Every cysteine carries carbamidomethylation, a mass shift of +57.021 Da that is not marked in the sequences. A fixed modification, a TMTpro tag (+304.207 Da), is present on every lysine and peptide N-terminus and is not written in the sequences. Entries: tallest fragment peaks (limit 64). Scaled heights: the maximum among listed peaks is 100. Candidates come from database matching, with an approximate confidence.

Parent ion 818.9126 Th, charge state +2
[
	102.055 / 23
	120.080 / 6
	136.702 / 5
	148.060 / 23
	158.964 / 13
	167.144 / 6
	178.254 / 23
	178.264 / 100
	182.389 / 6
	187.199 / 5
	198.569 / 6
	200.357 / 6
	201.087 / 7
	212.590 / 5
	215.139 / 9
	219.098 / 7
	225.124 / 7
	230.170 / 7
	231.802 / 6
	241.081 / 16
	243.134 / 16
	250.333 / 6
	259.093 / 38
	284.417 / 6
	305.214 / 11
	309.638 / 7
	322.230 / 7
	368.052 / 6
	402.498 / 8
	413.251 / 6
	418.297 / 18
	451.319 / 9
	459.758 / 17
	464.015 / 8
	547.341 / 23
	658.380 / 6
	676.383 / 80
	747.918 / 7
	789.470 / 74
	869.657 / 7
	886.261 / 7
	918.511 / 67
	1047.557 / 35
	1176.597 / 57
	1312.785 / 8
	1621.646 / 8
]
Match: IEELEEEIEAE
Certainty: 0.50
Other contenders: IEELEEELEAE - 0.50
Assignments for the first candidate:
* 102.06 = imm(E)
* 148.06 = y(1)
* 201.09 = y(2)-H2O
* 215.14 = int(EL-CO)
* 219.10 = y(2)
* 225.12 = int(EL-H2O)
* 241.08 = int(EE-H2O)
* 243.13 = int(EL)
* 259.09 = int(EE)
* 305.21 = whole tag
* 418.30 = b(1)
* 547.34 = b(2)
* 658.38 = b(3)-H2O
* 676.38 = b(3)
* 789.47 = b(4)
* 918.51 = b(5)
* 1047.56 = b(6)
* 1176.60 = b(7)

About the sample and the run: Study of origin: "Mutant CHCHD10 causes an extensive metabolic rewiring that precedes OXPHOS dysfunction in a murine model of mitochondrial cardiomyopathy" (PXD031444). The biological source of the sample is Mus musculus. Sample details: material: heart. Protein cleavage by trypsin. The spectra come from Orbitrap Fusion Lumos, and fragmentation was by HCD.